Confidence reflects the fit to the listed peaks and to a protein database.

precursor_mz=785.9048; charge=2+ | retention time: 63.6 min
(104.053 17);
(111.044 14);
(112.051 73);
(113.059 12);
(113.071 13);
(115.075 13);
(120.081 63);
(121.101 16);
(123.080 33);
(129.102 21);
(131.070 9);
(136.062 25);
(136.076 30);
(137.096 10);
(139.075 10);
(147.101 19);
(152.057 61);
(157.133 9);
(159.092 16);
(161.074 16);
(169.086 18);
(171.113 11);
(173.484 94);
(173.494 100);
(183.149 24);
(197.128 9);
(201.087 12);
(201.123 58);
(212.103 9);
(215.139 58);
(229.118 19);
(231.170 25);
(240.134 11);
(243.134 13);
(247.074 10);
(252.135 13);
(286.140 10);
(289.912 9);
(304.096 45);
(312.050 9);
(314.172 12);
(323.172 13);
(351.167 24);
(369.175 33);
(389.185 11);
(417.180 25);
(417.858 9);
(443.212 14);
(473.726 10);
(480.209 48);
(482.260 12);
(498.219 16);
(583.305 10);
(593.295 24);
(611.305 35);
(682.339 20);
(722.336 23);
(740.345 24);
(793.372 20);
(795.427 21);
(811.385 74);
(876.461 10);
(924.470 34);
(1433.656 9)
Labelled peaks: immonium M 104.053; y2 231.170; PAA internal 240.134; GMD internal 304.096; AEI internal 314.172; b4-H2O 351.167; b4 369.175; LGMD internal 417.180; AEIE internal 443.212; b5-H2O 480.209; PAAEI internal 482.260; b5 498.219; a6 583.305; b6-H2O 593.295; b6 611.305; b7-H2O 722.336; b7 740.345; b8-H2O 793.372; b8 811.385; b9 924.470
Putative IDs:
- EPAAEIEALLGMDLV (high)
Monoisotopic mass: 1569.7960 Da
Precursor error: -0.6 ppm
Bonds covered: 7 of 14
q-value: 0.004
Protein's organism: Homo sapiens
Peptide ends: one end was not made by the enzyme

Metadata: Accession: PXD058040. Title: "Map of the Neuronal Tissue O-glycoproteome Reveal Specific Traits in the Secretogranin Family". Species: Homo sapiens. Sample details: strain: SH-SY5Y; material: conditioned culture medium (secretome); genotype: wild type; medium: serum-free RPMI. Protein cleavage by trypsin. Fragmentation: HCD; instrument: Orbitrap Fusion.